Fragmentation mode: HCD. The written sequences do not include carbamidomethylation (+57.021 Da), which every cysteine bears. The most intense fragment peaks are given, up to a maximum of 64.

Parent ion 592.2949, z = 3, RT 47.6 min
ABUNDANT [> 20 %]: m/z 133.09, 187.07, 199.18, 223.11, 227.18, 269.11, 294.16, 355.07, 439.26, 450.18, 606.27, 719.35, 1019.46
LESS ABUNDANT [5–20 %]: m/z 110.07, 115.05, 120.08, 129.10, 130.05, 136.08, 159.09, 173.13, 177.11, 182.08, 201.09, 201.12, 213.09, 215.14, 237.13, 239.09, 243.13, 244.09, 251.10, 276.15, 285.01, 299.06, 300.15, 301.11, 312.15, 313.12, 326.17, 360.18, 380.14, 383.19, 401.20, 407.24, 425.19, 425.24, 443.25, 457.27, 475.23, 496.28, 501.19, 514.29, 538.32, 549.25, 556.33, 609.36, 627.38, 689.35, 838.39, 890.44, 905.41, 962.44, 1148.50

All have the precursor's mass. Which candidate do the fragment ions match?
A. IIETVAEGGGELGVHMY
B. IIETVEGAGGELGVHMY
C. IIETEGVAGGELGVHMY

Candidate A. In terms of matched b and y ions, the counts are 15 for A, 12 for B and 11 for C.

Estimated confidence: confident
Fragment matches:
mz,ion
606.27,y5
719.35,y6
450.18,y3
199.18,a2
294.16,int(GVH)
1019.46,y10
187.07,int(EG)
227.18,b2
269.11,int(HM)
439.26,b4-H2O
201.09,int(AE)
538.32,b5-H2O
110.07,immonium H
173.13,int(TV-CO)
556.33,b5
905.41,y8
627.38,b6
136.08,immonium Y
407.24,int(LGVH)
244.09,int(EGG)
609.36,b6-H2O
457.27,b4
301.11,int(EGGG)
313.12,y2
243.13,int(IE)
962.44,y9
401.20,int(ETVA)
549.25,y4
201.12,int(TV)
237.13,int(VH)
443.25,int(IETV)
300.15,int(VAE)
115.05,int(GG)
215.14,int(IE-CO)
360.18,y6^2+
182.08,y1
1148.50,y11